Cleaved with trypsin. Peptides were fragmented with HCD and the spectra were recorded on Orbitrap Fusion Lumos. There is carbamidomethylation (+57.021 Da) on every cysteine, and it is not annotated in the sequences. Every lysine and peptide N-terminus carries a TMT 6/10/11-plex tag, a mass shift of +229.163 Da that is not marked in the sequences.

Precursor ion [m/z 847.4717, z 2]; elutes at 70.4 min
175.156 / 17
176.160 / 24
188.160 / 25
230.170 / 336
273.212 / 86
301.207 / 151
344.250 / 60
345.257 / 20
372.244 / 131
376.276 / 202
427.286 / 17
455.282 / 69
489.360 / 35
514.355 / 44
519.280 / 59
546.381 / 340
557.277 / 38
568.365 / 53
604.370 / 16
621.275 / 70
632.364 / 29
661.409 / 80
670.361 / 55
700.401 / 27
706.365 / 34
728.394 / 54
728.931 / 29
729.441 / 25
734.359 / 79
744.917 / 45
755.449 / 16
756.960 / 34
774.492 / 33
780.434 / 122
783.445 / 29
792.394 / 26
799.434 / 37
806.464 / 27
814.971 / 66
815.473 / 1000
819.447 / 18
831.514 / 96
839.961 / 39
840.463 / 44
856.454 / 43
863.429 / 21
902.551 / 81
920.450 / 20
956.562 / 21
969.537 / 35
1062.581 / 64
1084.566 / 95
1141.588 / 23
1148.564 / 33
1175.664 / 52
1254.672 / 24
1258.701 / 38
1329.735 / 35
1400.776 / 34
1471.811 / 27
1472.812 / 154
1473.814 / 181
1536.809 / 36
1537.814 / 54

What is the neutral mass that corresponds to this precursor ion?
The expression (m/z − 1.00728) × 2 evaluates to 1692.929 Da.

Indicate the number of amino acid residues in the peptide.
Number of residues: 12.

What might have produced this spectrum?
AAM[Oxidation]LCAGIDGIK
Confidence: confident
Lower-ranked matches: none found

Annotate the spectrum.
y1+ +K: 376.276
y2+ +I: 489.360
y3+ +G: 546.381
y4+ +D: 661.409
y5+ +I: 774.492
y6+ +G: 831.514
y7+ +A: 902.551
y8+ +C: 1062.581
y9+ +L: 1175.664
b1+ +A: 301.207
b2+ +A: 372.244
b3+ +M[Oxidation]: 519.280
b4+ +L: 632.364
b5+ +C: 792.394
b6+ +A: 863.429
b7+ +G: 920.450
b9+ +ID: 1148.564
y10-CH4SO+: 1258.701
y11-CH4SO+: 1329.735
b3-CH4SO+: 455.282
b4-CH4SO+: 568.365
b5-CH4SO+: 728.394
b6-CH4SO+: 799.434
b7-CH4SO+: 856.454
b8-CH4SO+: 969.537
b9-CH4SO+: 1084.566
b10-CH4SO+: 1141.588
b11-CH4SO+: 1254.672
a1+: 273.212
a2+: 344.250
a4+: 604.370
p-CH4SO++: 815.473
tag ion: 230.170
a2+ isotope: 345.257

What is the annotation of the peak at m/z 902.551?
mz=902.551; ion=y7+; description=the last 7 residues (AGIDGIK), charge 1+